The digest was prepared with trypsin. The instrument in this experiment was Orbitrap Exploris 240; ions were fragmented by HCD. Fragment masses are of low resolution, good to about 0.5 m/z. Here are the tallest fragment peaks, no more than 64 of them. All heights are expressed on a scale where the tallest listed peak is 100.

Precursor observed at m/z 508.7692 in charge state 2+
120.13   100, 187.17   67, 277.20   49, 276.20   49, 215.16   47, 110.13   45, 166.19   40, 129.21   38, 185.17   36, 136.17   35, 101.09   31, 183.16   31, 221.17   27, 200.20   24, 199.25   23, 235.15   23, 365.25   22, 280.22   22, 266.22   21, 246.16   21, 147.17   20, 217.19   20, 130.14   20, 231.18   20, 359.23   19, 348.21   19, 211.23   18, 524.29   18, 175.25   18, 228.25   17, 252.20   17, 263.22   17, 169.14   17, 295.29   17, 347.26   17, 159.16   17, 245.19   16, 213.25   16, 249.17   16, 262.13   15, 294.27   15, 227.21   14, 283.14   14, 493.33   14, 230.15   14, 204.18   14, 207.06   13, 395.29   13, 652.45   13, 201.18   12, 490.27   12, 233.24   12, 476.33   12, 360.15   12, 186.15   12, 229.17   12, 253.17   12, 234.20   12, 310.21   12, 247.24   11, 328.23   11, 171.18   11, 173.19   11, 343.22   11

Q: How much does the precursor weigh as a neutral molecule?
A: Computed: 1015.524 Da. Method: (m/z − 1.00728) × 2.

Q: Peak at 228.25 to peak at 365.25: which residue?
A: Observed 137.00, residue mass 137.06, matched to histidine (H).

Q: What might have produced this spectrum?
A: LNHKPFNF
Match confidence: very strong
Also possible: none close

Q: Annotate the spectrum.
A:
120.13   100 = Imm-F, 187.17   67 = n/a, 277.20   49 = n/a, 276.20   49 = n/a, 215.16   47 = n/a, 110.13   45 = Imm-H, 166.19   40 = y1, 129.21   38 = n/a, 185.17   36 = n/a, 136.17   35 = n/a, 101.09   31 = n/a, 183.16   31 = n/a, 221.17   27 = n/a, 200.20   24 = a2, 199.25   23 = n/a, 235.15   23 = n/a, 365.25   22 = b3, 280.22   22 = y2, 266.22   21 = n/a, 246.16   21 = n/a, 147.17   20 = n/a, 217.19   20 = n/a, 130.14   20 = n/a, 231.18   20 = n/a, 359.23   19 = n/a, 348.21   19 = b3-NH3, 211.23   18 = b2-NH3, 524.29   18 = y4, 175.25   18 = n/a, 228.25   17 = b2, 252.20   17 = n/a, 263.22   17 = n/a, 169.14   17 = n/a, 295.29   17 = n/a, 347.26   17 = b3-H2O, 159.16   17 = n/a, 245.19   16 = n/a, 213.25   16 = n/a, 249.17   16 = n/a, 262.13   15 = n/a, 294.27   15 = n/a, 227.21   14 = n/a, 283.14   14 = n/a, 493.33   14 = b4, 230.15   14 = n/a, 204.18   14 = n/a, 207.06   13 = n/a, 395.29   13 = n/a, 652.45   13 = y5, 201.18   12 = n/a, 490.27   12 = n/a, 233.24   12 = n/a, 476.33   12 = b4-NH3, 360.15   12 = n/a, 186.15   12 = n/a, 229.17   12 = n/a, 253.17   12 = n/a, 234.20   12 = n/a, 310.21   12 = n/a, 247.24   11 = n/a, 328.23   11 = n/a, 171.18   11 = n/a, 173.19   11 = n/a, 343.22   11 = n/a

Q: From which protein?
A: Hexamerin 70a (Hex70a, A0A8U0WQF3), residues 495 to 502.

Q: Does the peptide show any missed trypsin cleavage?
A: No missed cleavages.